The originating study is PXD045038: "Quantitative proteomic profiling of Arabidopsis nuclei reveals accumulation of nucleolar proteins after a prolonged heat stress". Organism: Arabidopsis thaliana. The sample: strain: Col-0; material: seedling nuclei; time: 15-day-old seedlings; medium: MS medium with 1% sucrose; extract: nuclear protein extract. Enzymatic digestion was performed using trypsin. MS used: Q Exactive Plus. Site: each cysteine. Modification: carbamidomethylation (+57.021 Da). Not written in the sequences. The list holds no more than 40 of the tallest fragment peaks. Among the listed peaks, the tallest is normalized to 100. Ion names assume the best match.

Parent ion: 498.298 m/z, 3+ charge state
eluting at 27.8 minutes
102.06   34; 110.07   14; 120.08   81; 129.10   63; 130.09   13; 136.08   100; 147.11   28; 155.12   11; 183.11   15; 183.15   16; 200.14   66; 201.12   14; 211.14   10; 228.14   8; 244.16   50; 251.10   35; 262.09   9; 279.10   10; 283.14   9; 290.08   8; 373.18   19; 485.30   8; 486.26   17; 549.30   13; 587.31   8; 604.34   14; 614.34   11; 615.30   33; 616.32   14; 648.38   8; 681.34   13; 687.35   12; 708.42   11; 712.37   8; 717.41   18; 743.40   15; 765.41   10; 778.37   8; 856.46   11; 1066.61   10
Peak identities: {"147.11": "y1", "244.16": "y2", "485.30": "y4", "614.34": "y5", "743.40": "y6", "856.46": "y7", "1066.61": "y9", "228.14": "b2", "129.10": "y1-H2O", "130.09": "y1-NH3", "200.14": "a2", "102.06": "imm(E)"}
Call: NIAKPIIEEQIPK
Chance of being right: 99%
Mods: none
Formula: C68H117N17O20
Calculated monoisotopic mass: 1491.8661 Da
Matched intensity: 37%
Bond coverage: 8 of 12
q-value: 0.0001